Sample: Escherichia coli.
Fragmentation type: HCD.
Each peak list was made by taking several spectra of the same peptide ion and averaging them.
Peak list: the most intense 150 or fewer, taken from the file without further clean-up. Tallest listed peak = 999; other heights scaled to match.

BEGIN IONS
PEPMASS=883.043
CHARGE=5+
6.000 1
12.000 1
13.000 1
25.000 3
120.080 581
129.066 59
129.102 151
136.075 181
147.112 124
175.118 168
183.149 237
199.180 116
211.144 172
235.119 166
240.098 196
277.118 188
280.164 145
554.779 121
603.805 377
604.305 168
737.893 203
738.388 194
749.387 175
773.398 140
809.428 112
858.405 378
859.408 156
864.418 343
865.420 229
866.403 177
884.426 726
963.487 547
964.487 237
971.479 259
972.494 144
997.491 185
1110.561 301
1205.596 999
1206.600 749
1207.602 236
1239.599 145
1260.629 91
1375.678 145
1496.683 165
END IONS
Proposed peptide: GEIHAAGLDVFEQEPLSVDSPLLSM(+15.99)AN(+0.98)VVAVPHIGSATHETR [probable]
PTMs: oxidation on M25 and deamidation on N27; Formula: C192H304N52O65S; Monoisotopic mass: 4410.1802 Da; Matched intensity: 72%; Bonds covered: 13 of 41; Protein: Glyoxylate/hydroxypyruvate reductase B (ghrB, P37666); Protein positions: 253-294
Peak assignments: 120.080 immonium F | 129.066 int AG | 175.118 y1 | 183.149 int PL-CO | 211.144 int PL | 235.119 int PH | 277.118 int FE | 554.779 y10++ | 737.893 y14++ | 738.388 y14++ iso1 | 749.387 b8 | 858.405 y8 | 859.408 y8 iso1 | 864.418 b9 | 865.420 b9 iso1 | 963.487 b10 | 964.487 b10 iso1 | 971.479 y9 | 972.494 y9 iso1 | 997.491 y19++ | 1110.561 b11 | 1205.596 y11 | 1206.600 y11 iso1 | 1207.602 y11 iso2 | 1239.599 b12 | 1496.683 b14